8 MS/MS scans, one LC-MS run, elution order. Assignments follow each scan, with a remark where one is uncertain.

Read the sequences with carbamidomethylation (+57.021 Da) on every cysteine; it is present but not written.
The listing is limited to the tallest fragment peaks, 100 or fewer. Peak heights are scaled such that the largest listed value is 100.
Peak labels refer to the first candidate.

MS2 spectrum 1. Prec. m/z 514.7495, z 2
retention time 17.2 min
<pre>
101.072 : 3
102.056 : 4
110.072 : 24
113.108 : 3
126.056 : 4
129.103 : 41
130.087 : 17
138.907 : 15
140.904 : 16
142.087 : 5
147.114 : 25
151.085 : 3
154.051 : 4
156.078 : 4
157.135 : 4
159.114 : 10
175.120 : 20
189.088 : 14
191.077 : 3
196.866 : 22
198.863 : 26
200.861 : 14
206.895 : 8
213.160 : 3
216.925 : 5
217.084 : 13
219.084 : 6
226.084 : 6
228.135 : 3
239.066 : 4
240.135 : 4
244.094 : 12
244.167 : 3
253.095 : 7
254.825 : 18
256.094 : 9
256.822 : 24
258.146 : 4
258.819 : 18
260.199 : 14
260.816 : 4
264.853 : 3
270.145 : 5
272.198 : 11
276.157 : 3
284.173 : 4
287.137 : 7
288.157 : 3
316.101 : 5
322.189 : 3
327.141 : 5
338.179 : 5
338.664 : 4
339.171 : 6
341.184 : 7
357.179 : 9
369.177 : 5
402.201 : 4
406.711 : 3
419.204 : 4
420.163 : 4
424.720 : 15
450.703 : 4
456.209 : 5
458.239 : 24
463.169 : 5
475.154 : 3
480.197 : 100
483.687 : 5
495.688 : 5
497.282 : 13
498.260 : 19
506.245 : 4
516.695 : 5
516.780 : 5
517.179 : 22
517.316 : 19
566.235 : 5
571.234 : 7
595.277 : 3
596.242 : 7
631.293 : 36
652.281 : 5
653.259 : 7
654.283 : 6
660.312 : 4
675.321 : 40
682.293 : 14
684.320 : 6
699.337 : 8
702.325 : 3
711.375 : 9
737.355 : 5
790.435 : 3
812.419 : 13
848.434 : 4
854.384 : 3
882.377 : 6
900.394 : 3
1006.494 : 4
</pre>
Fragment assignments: none made
Leading candidate: unknown
Measured neutral mass: 1027.484 Da

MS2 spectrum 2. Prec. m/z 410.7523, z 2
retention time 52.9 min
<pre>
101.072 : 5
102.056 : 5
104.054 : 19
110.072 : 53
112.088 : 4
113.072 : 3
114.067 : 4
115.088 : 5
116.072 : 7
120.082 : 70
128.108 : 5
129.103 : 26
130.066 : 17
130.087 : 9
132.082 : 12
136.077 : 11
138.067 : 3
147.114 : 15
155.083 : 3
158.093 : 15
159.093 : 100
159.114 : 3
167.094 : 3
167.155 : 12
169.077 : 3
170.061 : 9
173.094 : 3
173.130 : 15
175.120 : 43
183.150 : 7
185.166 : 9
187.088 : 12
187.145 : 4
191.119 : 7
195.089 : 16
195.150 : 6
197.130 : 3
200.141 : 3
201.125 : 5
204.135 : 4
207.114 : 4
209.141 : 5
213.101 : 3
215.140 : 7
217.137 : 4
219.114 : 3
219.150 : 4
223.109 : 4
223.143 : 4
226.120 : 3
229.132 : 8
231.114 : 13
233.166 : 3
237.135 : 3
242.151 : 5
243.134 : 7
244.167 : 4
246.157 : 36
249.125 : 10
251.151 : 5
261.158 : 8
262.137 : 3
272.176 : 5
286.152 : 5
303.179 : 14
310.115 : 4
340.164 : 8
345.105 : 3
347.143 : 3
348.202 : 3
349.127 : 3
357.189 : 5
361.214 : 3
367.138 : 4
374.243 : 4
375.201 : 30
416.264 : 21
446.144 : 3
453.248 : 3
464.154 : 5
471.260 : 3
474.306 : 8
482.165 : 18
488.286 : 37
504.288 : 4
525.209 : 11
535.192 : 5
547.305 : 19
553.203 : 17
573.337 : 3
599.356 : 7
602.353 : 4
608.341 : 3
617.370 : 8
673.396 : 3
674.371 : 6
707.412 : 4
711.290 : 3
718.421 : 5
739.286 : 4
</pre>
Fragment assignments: none made
Leading candidate: no confident match
Measured neutral mass: 819.490 Da

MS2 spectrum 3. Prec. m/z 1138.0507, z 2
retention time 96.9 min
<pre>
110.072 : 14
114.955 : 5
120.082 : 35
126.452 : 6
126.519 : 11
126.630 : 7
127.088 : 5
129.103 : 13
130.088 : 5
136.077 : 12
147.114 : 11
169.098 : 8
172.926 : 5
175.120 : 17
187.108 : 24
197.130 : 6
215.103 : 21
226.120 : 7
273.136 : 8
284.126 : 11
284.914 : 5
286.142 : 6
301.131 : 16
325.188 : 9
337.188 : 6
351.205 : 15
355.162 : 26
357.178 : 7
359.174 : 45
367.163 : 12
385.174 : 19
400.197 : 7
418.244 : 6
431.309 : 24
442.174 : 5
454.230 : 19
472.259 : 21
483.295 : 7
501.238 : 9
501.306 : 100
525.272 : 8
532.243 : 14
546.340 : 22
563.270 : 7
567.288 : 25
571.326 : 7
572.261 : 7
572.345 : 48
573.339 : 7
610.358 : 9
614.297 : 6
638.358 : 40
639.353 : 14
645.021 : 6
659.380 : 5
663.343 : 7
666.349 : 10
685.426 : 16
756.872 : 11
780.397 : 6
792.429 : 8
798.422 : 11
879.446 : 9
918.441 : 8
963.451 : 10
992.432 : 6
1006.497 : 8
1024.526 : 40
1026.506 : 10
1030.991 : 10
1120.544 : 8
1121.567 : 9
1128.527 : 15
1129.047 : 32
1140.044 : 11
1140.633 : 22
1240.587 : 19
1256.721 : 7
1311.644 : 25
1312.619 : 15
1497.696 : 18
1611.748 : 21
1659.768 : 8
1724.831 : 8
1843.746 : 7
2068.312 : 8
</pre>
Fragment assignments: none made
Leading candidate: unidentified
Measured neutral mass: 2274.087 Da

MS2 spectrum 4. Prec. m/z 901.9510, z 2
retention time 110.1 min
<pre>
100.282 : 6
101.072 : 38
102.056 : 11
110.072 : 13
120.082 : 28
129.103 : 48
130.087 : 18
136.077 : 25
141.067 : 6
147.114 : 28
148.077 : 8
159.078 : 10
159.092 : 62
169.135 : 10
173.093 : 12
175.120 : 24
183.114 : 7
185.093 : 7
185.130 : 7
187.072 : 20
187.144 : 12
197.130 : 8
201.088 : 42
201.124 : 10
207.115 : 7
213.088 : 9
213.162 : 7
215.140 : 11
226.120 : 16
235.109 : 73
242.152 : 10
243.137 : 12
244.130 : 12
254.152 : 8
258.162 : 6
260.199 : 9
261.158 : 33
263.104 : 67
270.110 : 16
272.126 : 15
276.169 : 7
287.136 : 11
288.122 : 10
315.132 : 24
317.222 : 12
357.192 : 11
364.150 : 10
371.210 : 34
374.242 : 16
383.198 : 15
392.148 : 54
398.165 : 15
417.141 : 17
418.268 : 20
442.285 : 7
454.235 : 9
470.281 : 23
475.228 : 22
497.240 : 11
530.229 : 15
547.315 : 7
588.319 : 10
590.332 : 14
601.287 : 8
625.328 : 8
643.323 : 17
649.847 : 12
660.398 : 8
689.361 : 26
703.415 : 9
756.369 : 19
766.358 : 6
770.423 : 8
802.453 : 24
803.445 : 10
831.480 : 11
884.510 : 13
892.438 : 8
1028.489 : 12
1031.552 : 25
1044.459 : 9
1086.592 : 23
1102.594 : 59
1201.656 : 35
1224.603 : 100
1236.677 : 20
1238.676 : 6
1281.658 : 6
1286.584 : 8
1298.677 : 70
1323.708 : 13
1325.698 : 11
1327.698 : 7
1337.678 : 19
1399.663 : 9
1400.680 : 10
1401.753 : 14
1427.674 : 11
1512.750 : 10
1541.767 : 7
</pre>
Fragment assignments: none made
Leading candidate: unassigned
Measured neutral mass: 1801.887 Da

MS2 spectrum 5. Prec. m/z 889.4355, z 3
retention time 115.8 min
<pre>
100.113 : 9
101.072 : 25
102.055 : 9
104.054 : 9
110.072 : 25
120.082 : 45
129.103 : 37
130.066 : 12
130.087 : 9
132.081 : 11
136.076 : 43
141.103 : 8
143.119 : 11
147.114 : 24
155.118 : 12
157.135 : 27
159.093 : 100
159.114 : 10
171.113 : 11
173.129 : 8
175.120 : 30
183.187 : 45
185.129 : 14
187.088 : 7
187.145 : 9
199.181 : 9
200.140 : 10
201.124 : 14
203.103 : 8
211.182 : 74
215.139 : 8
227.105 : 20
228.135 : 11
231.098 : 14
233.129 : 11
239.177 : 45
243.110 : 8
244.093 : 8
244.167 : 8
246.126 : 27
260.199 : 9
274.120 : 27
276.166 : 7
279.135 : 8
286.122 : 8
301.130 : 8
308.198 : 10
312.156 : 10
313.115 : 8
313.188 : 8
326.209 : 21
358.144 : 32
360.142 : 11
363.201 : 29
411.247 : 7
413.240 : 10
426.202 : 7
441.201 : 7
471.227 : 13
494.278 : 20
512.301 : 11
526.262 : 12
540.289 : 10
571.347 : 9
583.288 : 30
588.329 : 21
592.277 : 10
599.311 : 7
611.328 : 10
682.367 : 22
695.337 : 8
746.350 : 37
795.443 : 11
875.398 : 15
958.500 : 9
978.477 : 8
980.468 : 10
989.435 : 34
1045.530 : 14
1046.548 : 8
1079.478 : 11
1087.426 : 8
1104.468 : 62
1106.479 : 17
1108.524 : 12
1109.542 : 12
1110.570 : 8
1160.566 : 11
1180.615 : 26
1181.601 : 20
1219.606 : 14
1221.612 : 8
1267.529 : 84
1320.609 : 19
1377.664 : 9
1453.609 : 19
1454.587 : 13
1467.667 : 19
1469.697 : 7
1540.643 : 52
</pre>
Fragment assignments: none made
Leading candidate: unassigned
Measured neutral mass: 2665.285 Da

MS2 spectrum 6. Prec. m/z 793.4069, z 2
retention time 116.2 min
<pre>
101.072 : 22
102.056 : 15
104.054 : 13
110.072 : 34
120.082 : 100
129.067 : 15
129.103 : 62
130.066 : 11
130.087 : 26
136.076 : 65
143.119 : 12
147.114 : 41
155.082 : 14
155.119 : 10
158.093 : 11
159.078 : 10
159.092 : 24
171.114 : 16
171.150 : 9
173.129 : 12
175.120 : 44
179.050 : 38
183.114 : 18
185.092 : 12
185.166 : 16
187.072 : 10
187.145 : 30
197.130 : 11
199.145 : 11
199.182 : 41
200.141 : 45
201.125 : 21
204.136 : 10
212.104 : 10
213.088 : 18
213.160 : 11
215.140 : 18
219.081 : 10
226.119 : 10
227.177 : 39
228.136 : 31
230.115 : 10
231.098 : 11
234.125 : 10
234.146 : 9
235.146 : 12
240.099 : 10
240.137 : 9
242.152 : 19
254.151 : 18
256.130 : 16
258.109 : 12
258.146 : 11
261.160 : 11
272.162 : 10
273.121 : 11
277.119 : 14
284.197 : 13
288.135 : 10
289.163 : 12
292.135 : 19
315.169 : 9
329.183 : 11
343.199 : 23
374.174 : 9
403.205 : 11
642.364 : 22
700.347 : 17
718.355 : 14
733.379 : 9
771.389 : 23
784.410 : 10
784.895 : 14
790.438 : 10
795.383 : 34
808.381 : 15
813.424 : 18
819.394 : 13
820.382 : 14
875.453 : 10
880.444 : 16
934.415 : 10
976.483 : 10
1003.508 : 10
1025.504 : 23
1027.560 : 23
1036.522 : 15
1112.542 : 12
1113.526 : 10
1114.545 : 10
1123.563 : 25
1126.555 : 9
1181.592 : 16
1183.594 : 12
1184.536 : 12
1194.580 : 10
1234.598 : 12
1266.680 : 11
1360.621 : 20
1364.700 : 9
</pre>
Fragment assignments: none made
Leading candidate: unassigned
Measured neutral mass: 1584.799 Da

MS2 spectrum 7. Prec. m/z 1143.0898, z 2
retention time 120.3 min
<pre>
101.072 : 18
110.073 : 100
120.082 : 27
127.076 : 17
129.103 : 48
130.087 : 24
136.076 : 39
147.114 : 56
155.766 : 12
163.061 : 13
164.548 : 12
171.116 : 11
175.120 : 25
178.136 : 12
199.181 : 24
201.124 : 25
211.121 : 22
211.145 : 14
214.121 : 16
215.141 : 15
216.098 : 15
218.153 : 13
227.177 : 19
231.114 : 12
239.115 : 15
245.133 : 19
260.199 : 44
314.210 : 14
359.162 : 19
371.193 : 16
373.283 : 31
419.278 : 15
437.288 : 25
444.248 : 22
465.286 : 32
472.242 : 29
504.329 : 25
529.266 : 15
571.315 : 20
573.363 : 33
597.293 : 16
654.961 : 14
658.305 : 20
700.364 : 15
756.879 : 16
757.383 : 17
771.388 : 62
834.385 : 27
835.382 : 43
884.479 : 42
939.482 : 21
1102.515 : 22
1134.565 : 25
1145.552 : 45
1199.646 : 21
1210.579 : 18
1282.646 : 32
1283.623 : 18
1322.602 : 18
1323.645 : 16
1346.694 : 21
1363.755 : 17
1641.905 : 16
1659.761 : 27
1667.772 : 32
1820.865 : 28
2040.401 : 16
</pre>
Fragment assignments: none made
Leading candidate: not identified
Measured neutral mass: 2284.165 Da

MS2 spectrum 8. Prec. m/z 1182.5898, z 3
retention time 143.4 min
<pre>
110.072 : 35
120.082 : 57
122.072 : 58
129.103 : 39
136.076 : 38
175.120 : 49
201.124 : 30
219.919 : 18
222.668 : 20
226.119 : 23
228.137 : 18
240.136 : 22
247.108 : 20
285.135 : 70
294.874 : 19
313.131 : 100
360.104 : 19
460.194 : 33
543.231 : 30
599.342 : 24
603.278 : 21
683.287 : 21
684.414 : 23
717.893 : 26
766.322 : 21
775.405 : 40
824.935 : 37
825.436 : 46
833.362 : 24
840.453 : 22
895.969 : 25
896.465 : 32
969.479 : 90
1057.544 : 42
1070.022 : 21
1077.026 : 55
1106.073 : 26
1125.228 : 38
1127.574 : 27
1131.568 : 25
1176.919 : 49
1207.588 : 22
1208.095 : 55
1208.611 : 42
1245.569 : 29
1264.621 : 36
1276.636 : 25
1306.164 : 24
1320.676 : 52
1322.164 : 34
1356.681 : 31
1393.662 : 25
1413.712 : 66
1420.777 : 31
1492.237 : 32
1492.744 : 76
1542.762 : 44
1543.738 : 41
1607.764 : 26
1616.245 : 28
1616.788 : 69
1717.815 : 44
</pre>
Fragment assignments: none made
Leading candidate: unknown
Measured neutral mass: 3544.748 Da

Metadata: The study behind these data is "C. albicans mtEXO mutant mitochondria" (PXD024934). Species: Candida albicans. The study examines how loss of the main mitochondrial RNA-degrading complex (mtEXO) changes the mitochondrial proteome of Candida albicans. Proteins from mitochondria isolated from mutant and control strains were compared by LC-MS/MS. Sample conditions: material: isolated mitochondria; extract: FASP trypsin digest. The protease here was trypsin. Instrument: LTQ Orbitrap Elite; fragmentation: HCD.